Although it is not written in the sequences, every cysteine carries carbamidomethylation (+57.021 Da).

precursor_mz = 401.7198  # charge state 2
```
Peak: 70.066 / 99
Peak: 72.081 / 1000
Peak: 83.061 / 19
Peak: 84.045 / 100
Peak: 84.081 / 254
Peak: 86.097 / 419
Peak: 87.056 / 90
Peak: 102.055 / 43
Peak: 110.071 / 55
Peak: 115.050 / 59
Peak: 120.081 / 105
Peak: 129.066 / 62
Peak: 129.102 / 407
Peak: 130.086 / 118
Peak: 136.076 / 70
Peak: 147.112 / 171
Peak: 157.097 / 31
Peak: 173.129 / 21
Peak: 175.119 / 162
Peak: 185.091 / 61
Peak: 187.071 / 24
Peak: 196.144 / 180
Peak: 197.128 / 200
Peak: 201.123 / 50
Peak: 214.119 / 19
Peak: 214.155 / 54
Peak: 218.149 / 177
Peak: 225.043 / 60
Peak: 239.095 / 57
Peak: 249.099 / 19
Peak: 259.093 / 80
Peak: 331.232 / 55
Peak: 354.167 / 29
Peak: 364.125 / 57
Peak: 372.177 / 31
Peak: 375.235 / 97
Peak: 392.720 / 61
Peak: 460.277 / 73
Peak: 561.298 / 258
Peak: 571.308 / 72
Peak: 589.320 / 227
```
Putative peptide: GGVEELAK
Confidence in the match: near certain, 99%
Formula: C34H59N9O13
Calculated mass: 801.4232 Da
Matched intensity: 68%
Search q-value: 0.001
Measured neutral mass: 801.425 Da
Order not shown by the fragments: none
Fragment assignments:
72.081 → imm. V
84.045 → imm. E-H2O
84.081 → imm. K-NH3
86.097 → imm. L/I
87.056 → a2
102.055 → imm. E
115.050 → b2
129.102 → y1-H2O
130.086 → y1-NH3
147.112 → y1
157.097 → GV internal
201.123 → y2-NH3
214.119 → b3
218.149 → y2
259.093 → EE internal
331.232 → y3
354.167 → EEL-H2O internal
372.177 → EEL internal
392.720 → p-H2O 2+
460.277 → y4
571.308 → y5-H2O
589.320 → y5

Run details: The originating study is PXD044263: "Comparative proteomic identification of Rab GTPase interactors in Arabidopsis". The analysed material came from Arabidopsis thaliana. Proteolysis was carried out with trypsin. The measurements were made on Q Exactive.